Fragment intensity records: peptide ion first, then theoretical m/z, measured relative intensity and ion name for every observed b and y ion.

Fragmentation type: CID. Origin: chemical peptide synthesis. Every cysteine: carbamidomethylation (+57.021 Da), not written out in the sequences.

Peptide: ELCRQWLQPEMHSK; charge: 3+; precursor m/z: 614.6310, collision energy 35
243.134 | 5 <b2>
280.136 | 1 <b4^2+>
316.147 | 3 <y5^2+>
364.673 | 29 <y6^2+>
371.204 | 8 <y3>
403.165 | 1 <b3>
428.703 | 30 <y7^2+>
437.205 | 6 <b6^2+>
485.245 | 23 <y8^2+>
493.747 | 26 <b7^2+>
502.244 | 13 <y4>
557.777 | 51 <b8^2+>
559.266 | 17 <b4>
578.284 | 10 <y9^2+>
606.303 | 43 <b9^2+>
631.287 | 4 <y5>
642.314 | 3 <y10^2+>
670.824 | 4 <b10^2+>
687.324 | 8 <b5>
720.364 | 8 <y11^2+>
728.340 | 100 <y6>
736.345 | 4 <b11^2+>
800.380 | 21 <y12^2+>
804.874 | 8 <b12^2+>
848.390 | 12 <b13^2+>
856.398 | 36 <y7>
873.404 | 17 <b6>
969.482 | 16 <y8>
986.488 | 9 <b7>
1114.546 | 6 <b8>

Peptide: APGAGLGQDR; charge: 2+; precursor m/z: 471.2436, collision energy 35
169.097 | 5 <b2>
175.119 | 7 <y1>
226.119 | 10 <b3>
290.146 | 2 <y2>
297.156 | 12 <b4>
323.169 | 1 <y6^2+>
354.177 | 5 <b5>
387.199 | 3 <y8^2+>
418.204 | 3 <y3>
435.725 | 100 <y9^2+>
475.226 | 6 <y4>
524.283 | 1 <b7>
588.310 | 9 <y5>
645.331 | 40 <y6>
652.341 | 1 <b8>
716.369 | 7 <y7>
767.368 | 8 <b9>
773.390 | 32 <y8>

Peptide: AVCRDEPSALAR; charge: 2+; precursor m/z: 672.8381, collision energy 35
246.156 | 2 <y2>
331.143 | 2 <b3>
359.240 | 2 <y3>
414.687 | 3 <b7^2+>
430.277 | 3 <y4>
458.203 | 2 <b8^2+>
487.245 | 7 <b4>
493.722 | 3 <b9^2+>
507.770 | 5 <y9^2+>
517.309 | 3 <y5>
550.264 | 3 <b10^2+>
585.782 | 4 <b11^2+>
587.785 | 3 <y10^2+>
602.271 | 54 <b5>
614.362 | 100 <y6>
637.320 | 2 <y11^2+>
731.314 | 57 <b6>
743.405 | 44 <y7>
858.432 | 23 <y8>
915.399 | 4 <b8>
986.436 | 13 <b9>
1099.520 | 12 <b10>
1170.557 | 20 <b11>

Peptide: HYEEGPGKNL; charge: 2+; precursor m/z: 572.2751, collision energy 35
246.145 | 9 <y2>
301.130 | 54 <b2>
357.693 | 9 <y7^2+>
374.240 | 11 <y3>
385.659 | 11 <b7^2+>
422.214 | 14 <y8^2+>
430.172 | 11 <b3>
431.261 | 29 <y4>
449.706 | 40 <b8^2+>
503.746 | 43 <y9^2+>
506.728 | 54 <b9^2+>
528.314 | 49 <y5>
559.215 | 51 <b4>
585.336 | 34 <y6>
616.236 | 20 <b5>
713.289 | 9 <b6>
714.378 | 29 <y7>
770.310 | 40 <b7>
843.421 | 54 <y8>
898.405 | 100 <b8>
1006.484 | 26 <y9>

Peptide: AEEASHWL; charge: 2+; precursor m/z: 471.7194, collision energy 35
201.087 | 58 <b2>
318.181 | 6 <y2>
330.130 | 16 <b3>
371.680 | 4 <y6^2+>
401.167 | 12 <b4>
406.172 | 4 <b7^2+>
436.201 | 6 <y7^2+>
455.240 | 12 <y3>
488.199 | 2 <b5>
542.272 | 28 <y4>
613.309 | 43 <y5>
625.258 | 6 <b6>
742.352 | 100 <y6>
811.337 | 7 <b7>

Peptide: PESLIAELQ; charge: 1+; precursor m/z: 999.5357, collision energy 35
314.135 | 5 <b3>
427.219 | 14 <b4>
540.303 | 19 <b5>
573.324 | 1 <y5>
611.340 | 15 <b6>
686.408 | 1 <y6>
740.383 | 66 <b7>
773.440 | 2 <y7>
853.467 | 100 <b8>

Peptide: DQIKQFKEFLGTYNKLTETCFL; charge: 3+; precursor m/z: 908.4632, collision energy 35
279.170 | 7 <y2>
357.177 | 8 <b3>
439.201 | 10 <y3>
485.272 | 2 <b4>
509.272 | 3 <b8^2+>
540.249 | 9 <y4>
582.806 | 5 <b9^2+>
613.330 | 6 <b5>
639.348 | 21 <b10^2+>
644.816 | 2 <y10^2+>
667.859 | 3 <b11^2+>
669.291 | 6 <y5>
695.340 | 2 <y11^2+>
718.383 | 12 <b12^2+>
723.850 | 3 <y12^2+>
760.399 | 16 <b6>
770.339 | 15 <y6>
780.392 | 7 <y13^2+>
799.914 | 9 <b13^2+>
853.927 | 25 <y14^2+>
856.936 | 41 <b14^2+>
883.423 | 7 <y7>
888.494 | 5 <b7>
918.448 | 1 <y15^2+>
920.983 | 7 <b15^2+>
977.525 | 45 <b16^2+>
982.495 | 4 <y16^2+>
1011.518 | 11 <y8>
1017.536 | 6 <b8>
1028.049 | 57 <b17^2+>
1056.030 | 3 <y17^2+>
1092.570 | 100 <b18^2+>
1120.059 | 9 <y18^2+>
1125.561 | 21 <y9>
1143.094 | 70 <b19^2+>
1164.605 | 5 <b9>
1184.106 | 6 <y19^2+>
1223.110 | 88 <b20^2+>
1240.648 | 10 <y20^2+>
1277.689 | 5 <b10>
1288.624 | 12 <y10>
1296.644 | 9 <b21^2+>
1334.710 | 2 <b11>
1389.672 | 15 <y11>
1435.758 | 2 <b12>
1446.693 | 11 <y12>
1559.777 | 2 <y13>

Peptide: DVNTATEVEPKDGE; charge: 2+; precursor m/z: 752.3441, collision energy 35
430.193 | 2 <b4>
448.204 | 5 <y4>
501.230 | 7 <b5>
502.233 | 2 <y9^2+>
545.257 | 100 <y5>
588.275 | 8 <y11^2+>
602.278 | 3 <b6>
645.296 | 11 <y12^2+>
650.307 | 2 <b12^2+>
674.299 | 54 <y6>
678.818 | 6 <b13^2+>
694.831 | 5 <y13^2+>
731.321 | 12 <b7>
773.368 | 14 <y7>
830.389 | 28 <b8>
902.410 | 10 <y8>
959.432 | 55 <b9>
1003.458 | 32 <y9>
1074.495 | 6 <y10>
1289.586 | 3 <y12>

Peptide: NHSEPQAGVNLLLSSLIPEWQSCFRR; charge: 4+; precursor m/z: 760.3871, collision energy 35
411.180 | 4 <b8^2+>
460.715 | 11 <b9^2+>
468.184 | 3 <b4>
517.736 | 5 <b10^2+>
565.237 | 7 <b5>
574.278 | 58 <b11^2+>
593.638 | 1 <y14^3+>
630.820 | 51 <b12^2+>
633.296 | 28 <y9^2+>
638.319 | 3 <y4>
669.028 | 2 <y16^3+>
687.362 | 50 <b13^2+>
689.838 | 66 <y10^2+>
693.295 | 4 <b6>
707.042 | 8 <y17^3+>
725.351 | 2 <y5>
730.878 | 35 <b14^2+>
740.065 | 4 <y18^3+>
746.380 | 45 <y11^2+>
774.394 | 6 <b15^2+>
782.751 | 1 <y20^3+>
789.896 | 59 <y12^2+>
821.354 | 19 <b8>
825.437 | 3 <y21^3+>
830.936 | 24 <b16^2+>
833.412 | 99 <y13^2+>
857.788 | 2 <y22^3+>
887.478 | 16 <b17^2+>
889.954 | 100 <y14^2+>
900.802 | 2 <y23^3+>
920.422 | 7 <b9>
929.813 | 1 <y24^3+>
936.005 | 1 <b18^2+>
946.496 | 50 <y15^2+>
955.476 | 2 <b25^3+>
1003.038 | 11 <y16^2+>
1034.465 | 4 <b10>
1039.489 | 2 <y7>
1060.059 | 9 <y17^2+>
1138.104 | 3 <y19^2+>
1147.549 | 3 <b11>
1173.623 | 2 <y20^2+>